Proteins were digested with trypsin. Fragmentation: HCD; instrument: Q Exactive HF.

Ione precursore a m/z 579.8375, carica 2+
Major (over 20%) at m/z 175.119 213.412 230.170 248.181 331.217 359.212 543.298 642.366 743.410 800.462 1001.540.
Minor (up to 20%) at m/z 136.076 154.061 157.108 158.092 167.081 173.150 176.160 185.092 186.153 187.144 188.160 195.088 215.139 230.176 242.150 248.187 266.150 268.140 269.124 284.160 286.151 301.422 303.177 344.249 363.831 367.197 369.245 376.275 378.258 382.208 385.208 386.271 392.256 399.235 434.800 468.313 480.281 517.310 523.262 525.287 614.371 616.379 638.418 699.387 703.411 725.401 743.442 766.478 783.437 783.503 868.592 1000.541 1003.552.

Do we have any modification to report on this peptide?
Yes, this peptide carries a TMT 6/10/11-plex tag on the N-terminus and deamidation on Q1.

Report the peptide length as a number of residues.
A total of 8 residues.

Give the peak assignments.
230.170: intact tag; 800.462: y7; 175.119: y1; 359.212: b1; 331.217: a1; 642.366: b4; 543.298: b3; 743.410: b5; 158.092: y1-NH3; 286.151: y2-NH3; 614.371: a4; 725.401: b5-H2O; 266.150: int PSV-H2O; 284.160: int PSV; 385.208: int PSVT; 185.092: int PS; 703.411: y6; 187.144: int TL-CO; 303.177: y2; 167.081: int PS-H2O; 525.287: b3-H2O; 783.437: y7-NH3; 157.108: y1-H2O; 517.310: y4; 215.139: int TL; 242.150: int LQ; 399.235: y3-NH3; 616.379: y5

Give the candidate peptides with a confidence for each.
[TMT6plex]-Q[Deamidated]PSVTLQR
Conf.: very strong

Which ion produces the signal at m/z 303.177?
The signal at m/z 303.177 corresponds to y2, namely the last 2 residues (QR), charge 1+.

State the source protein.
Disks large homolog 2 (Dlg2, Q91XM9), residues 404 to 411.

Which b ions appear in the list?
b1, b3, b4 and b5.

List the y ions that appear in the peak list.
y1, y2, y4, y5, y6 and y7.